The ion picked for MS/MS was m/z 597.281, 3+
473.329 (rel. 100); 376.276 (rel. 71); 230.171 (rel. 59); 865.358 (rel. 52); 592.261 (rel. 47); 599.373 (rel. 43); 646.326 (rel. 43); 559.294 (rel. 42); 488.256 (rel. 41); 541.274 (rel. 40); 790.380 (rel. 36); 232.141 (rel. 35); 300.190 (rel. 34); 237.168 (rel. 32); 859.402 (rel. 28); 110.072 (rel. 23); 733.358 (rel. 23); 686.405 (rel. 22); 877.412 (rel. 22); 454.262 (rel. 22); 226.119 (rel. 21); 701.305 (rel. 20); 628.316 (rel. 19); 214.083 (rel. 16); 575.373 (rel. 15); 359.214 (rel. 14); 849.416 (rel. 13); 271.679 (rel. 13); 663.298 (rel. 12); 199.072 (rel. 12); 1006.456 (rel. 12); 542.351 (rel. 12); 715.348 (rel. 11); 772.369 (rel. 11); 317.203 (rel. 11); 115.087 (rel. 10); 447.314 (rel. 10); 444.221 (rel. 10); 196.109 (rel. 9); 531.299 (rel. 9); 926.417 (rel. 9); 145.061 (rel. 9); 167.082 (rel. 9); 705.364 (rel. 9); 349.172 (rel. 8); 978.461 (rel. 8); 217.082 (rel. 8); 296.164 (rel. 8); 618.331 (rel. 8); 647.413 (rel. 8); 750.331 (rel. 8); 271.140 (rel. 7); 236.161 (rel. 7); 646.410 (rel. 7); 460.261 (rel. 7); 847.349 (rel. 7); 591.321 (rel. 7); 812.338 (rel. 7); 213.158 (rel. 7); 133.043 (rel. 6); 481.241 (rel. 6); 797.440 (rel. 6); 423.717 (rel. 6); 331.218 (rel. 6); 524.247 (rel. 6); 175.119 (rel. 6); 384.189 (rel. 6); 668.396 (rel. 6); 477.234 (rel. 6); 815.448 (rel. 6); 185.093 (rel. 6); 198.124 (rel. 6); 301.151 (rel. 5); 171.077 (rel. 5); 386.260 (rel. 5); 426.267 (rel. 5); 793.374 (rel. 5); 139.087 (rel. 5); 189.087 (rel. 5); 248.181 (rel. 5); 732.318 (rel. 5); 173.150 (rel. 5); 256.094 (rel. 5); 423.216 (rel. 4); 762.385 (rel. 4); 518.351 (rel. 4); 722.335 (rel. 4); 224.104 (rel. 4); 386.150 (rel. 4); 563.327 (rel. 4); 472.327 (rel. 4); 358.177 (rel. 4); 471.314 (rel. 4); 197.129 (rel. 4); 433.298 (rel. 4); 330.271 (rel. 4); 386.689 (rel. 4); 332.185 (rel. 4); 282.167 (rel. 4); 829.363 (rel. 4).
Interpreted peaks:
- SG internal, 145.06
- SE-CO internal, 189.09
- SE-H2O internal, 199.07
- SE internal, 217.08
- whole tag, 230.17
- y2 2+, 237.17
- y3-H3PO4 2+, 271.68
- y4-H3PO4 2+, 300.19
- a1, 331.22
- b1, 359.21
- y1, 376.28
- a2, 460.26
- y2, 473.33
- b2, 488.26
- a3, 531.30
- y3-H3PO4, 542.35
- b3, 559.29
- y4-H3PO4, 599.37
- a4, 618.33
- b4-H2O, 628.32
- b4, 646.33
- y5-H3PO4, 686.41
- a5, 705.36
- b5-H2O, 715.35
- b5, 733.36
- a6, 762.39
- b6-H2O, 772.37
- b6, 790.38
- y6-H3PO4, 815.45
- a7, 849.42
- b7-H2O, 859.40
- b7, 877.41
- a8, 978.46
- b8, 1006.46
Matches:
1. (tmt)-EEASSGSESGS(ph)PK(tmt) - 0.99
PTMs: a TMT 6/10/11-plex tag on the N-terminus, phosphorylation on S11 and a TMT 6/10/11-plex tag on K13 | Monoisotopic mass: 1788.8184 Da | Explained intensity: 56% | Bond coverage: 10 of 12 | Species: Mus musculus | Precursor neutral mass: 1788.821 Da

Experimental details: The biological material was derived from Mus musculus. Sample details: strain: C57BL/6J; material: pancreatic islets.